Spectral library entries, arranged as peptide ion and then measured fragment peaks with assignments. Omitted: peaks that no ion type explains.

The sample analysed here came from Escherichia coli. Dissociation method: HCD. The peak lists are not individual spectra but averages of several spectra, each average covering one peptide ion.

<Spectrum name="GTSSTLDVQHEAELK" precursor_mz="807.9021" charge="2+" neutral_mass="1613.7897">
<peak_mz>129.1022 130.0862 131.0813 147.1126 159.0763 228.0976 260.1964 315.1286 416.1758 460.2759 589.3174 726.3764 854.4341 953.5045 1068.5304 1181.6182 1282.6533</peak_mz>
<RelativeIntensity>48 37 20 63 27 42 81 20 26 27 29 48 38 48 100 47 25</RelativeIntensity>
<annotation>"y1-H2O" "y1-NH3" "a2" "y1" "b2" "b3-H2O" "y2" "b4-H2O" "b5-H2O" "y4" "y5" "y6" "y7" "y8" "y9" "y10" "y11"</annotation>
</Spectrum>
P(correct): 0.99